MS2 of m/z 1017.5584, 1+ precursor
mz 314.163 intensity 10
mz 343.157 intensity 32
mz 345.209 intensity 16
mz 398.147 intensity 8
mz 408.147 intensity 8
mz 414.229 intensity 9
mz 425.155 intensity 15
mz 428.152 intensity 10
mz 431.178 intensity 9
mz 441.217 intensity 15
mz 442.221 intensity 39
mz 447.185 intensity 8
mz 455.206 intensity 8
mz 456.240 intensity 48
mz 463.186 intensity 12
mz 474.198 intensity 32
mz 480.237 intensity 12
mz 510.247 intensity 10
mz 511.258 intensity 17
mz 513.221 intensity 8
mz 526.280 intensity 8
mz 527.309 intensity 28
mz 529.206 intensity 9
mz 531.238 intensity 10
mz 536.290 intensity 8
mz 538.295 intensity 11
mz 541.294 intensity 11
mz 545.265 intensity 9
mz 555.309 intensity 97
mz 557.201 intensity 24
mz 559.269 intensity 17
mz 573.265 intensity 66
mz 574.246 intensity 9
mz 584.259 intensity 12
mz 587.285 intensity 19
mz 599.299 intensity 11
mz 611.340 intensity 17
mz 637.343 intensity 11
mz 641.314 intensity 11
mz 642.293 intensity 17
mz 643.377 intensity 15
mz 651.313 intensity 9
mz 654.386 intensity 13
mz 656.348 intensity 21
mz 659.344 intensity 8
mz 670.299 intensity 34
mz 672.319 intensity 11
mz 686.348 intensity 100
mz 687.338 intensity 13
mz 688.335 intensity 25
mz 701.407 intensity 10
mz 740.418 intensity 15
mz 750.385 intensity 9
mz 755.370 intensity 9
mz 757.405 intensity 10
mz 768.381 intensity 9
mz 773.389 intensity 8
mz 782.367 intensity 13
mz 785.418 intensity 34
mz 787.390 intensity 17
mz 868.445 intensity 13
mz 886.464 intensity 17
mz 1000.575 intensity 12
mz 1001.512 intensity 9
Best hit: IVDQVMVTL (secure)
Modifications: none; Calculated mass: 1016.5576 Da; Precursor error: -6.4 ppm; Matched intensity: 39%; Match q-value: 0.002; Residues the ladder does not order: I1-Q4
Fragment assignments:
b4 456.240
b5 555.309
b6 686.348
b7 785.418
b8 886.464
y7-H2O 787.390
b8-H2O 868.445
a5 527.309
int. VDQ 343.157
int. VDQV 442.221
int. DQVM 474.198

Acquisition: The origin of the sample is Homo sapiens. The study maps the HLA class I immunopeptidome of mesothelioma to find candidate vaccine antigens such as cancer-testis antigens, endogenous retrovirus peptides and modified peptides. This deposit holds four pleural effusion cell samples, one per patient with epithelioid mesothelioma, each analysed once; there is no control group. Sample conditions: material: pleural effusion cells; clinical group: epithelioid malignant pleural mesothelioma; extract: HLA class I peptides (W6/32 immunoprecipitation). The peptides under study were measured in the absence of a protease digestion step. Measured on Bruker Daltonics timsTOF series.